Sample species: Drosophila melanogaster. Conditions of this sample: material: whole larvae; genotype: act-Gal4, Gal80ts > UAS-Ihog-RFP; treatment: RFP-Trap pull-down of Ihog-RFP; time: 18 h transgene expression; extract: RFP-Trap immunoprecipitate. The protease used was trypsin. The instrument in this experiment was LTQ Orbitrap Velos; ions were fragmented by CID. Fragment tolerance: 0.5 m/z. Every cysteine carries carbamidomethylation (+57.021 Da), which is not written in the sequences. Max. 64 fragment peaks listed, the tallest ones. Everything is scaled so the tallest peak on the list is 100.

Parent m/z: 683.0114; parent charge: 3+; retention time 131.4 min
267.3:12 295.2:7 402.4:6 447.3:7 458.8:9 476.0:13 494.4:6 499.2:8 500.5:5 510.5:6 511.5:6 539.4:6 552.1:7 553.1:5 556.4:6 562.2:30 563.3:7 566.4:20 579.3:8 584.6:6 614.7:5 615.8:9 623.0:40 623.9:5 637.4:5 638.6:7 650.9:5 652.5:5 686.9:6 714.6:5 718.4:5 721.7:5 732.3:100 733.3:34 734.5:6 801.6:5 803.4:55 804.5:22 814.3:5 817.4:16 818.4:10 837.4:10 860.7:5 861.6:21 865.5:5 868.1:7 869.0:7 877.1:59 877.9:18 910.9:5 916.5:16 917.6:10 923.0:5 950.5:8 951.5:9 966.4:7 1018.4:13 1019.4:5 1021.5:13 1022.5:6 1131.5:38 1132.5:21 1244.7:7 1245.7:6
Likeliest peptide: FFPYYVSNILAGIDNEGK
Estimated confidence: 99%
Alternatives: none
Modifications: none
Molecular formula: C97H139N21O28
Monoisotopic mass: 2046.0098 Da
Precursor mass error: +1.2 ppm
Share of listed intensity explained: 66%
Backbone bonds with an ion: 11 of 17
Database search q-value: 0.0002
Source protein: Proteasome subunit beta type-1 (Prosbeta6, P40304)
Position in protein: 121-138
Taxon: Drosophila melanogaster
Measured neutral mass: 2046.012 Da
Order not fixed by the main ion series: P3-Y5, S7-N8, N15-K18
What each peak is: y4 447.3, y5 562.2, y7 732.3, y8 803.4, y9 916.5, y9^2 458.8, y12^2 615.8, y16^2 877.1, y17^2 950.5, b2 295.2, b5 718.4, b6 817.4, b8 1018.4, b9 1131.5, b9^2 566.4, b10 1244.7, b10^2 623.0, b12^2 686.9, y7 iso1 733.3, y8 iso1 804.5, b6 iso1 818.4, y9 iso1 917.6, b8 iso1 1019.4, b9 iso1 1132.5, b10 iso1 1245.7